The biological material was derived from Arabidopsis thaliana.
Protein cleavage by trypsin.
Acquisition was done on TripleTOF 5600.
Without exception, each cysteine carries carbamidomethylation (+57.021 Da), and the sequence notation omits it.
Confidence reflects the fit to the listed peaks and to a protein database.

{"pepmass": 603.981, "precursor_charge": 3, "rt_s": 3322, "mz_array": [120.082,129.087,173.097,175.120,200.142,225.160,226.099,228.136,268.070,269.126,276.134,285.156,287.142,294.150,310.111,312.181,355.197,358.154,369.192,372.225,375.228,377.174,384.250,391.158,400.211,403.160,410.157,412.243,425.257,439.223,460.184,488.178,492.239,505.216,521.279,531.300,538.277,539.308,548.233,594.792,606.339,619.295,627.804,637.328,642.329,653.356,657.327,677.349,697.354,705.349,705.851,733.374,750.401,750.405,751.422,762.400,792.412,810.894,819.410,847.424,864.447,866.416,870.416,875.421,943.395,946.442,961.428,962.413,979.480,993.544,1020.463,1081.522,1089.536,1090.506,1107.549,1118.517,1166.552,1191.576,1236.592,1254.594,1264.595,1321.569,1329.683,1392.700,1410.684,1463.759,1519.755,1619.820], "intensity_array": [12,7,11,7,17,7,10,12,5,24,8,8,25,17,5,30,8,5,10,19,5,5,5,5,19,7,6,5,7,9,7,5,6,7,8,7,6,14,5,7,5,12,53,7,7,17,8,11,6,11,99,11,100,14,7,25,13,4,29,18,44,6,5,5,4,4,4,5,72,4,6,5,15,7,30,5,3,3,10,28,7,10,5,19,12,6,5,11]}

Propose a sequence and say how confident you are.
ATNIGVFQDNPNNLHR (confidence 99%)

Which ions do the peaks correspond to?
mz,ion
175.12,y1
312.18,y2
425.26,y3
539.31,y4
653.36,y5
750.40,y6
864.45,y7
979.48,y8
1107.55,y9
1254.59,y10
627.80,y10^2
677.35,y11^2
1410.68,y12
705.85,y12^2
762.40,y13^2
819.41,y14^2
400.21,b4
733.37,y6-NH3
847.42,y7-NH3
1089.54,y9-H2O
1090.51,y9-NH3
1236.59,y10-H2O
619.30,y10-NH3^2
1392.70,y12-H2O
1619.82,y14-H2O
810.89,y14-NH3^2
269.13,b3-H2O
439.22,b5-H2O
372.23,a4
200.14,NI-CO internal
228.14,NI internal
276.13,FQ internal
285.16,NIG internal
120.08,imm(F)

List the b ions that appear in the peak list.
b4.